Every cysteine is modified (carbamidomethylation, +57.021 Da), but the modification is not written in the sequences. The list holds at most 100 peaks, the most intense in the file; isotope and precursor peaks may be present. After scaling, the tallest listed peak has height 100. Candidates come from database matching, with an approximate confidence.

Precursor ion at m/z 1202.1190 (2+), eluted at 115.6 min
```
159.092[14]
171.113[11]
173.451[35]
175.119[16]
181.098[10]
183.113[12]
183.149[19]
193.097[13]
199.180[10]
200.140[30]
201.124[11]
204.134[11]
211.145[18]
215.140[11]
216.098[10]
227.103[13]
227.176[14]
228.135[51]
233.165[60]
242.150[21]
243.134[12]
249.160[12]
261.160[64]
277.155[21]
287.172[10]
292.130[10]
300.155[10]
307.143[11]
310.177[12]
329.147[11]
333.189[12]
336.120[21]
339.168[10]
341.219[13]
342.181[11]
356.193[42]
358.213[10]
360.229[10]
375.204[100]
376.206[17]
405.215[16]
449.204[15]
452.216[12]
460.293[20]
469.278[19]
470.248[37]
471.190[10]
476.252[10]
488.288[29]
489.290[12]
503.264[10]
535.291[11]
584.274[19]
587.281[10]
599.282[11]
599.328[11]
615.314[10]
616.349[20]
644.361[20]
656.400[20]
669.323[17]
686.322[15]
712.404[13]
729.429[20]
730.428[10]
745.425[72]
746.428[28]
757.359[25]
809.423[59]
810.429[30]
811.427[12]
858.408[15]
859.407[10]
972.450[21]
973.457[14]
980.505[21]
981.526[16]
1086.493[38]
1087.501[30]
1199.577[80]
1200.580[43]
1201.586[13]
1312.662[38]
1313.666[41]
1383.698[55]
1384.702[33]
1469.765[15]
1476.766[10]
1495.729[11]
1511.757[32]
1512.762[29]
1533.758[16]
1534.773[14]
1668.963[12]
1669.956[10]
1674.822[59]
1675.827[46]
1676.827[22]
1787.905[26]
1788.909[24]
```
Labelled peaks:
175.119: y1 +R
333.189: y3 +SA
470.248: y4 +H
686.322: y6 +SE
757.359: y7 +A
858.408: y8 +T
972.450: y9 +N
1086.493: y10 +N
1199.577: y11 +L
1312.662: y12 +I
1383.698: y13 +A
1511.757: y14 +Q
1674.822: y15 +Y
1787.905: y16 +I
261.160: b2 +FI
375.204: b3 +N
488.288: b4 +L
616.349: b5 +Q
729.429: b6 +I
712.404: b6-NH3
233.165: a2
460.293: a4
199.180: internal IL-CO
200.140: internal IN-CO
216.098: internal NT
227.176: internal IL
228.135: internal IN
242.150: internal LQ
249.160: internal IY-CO
277.155: internal IY
292.130: internal YQ
341.219: internal INL
356.193: internal NLQ
405.215: internal QIY
469.278: internal INLQ
476.252: internal IYQA
376.206: b3 isotope
489.290: b4 isotope
730.428: b6 isotope
859.407: y8 isotope
973.457: y9 isotope
1087.501: y10 isotope
1200.580: y11 isotope
1201.586: y11 2nd isotope
1313.666: y12 isotope
1384.702: y13 isotope
1512.762: y14 isotope
1675.827: y15 isotope
1676.827: y15 2nd isotope
1788.909: y16 isotope
Peptide: FINLQIYQAILNNTASEHSAR - 90%
Formula: C106H167N31O33
Monoisotopic mass: 2402.2343 Da
Precursor error: -4.5 ppm
Bonds covered: 17 of 20
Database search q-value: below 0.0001
Protein: ATP synthase gamma chain (atpG, Q8RGE1)
Position in protein: 218-238
Order not fixed by the main ion series: F1-I2, S16-E17, S19-A20

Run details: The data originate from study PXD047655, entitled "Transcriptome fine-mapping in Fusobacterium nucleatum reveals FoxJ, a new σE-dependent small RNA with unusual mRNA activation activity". Source organism: Fusobacterium nucleatum subsp. nucleatum ATCC 23726. Sample conditions: strain: ATCC 23726; material: cells; genome: NZ_CP028109.1. Proteins were proteolysed with trypsin. Fragment spectra were generated by HCD and measured on Orbitrap Fusion.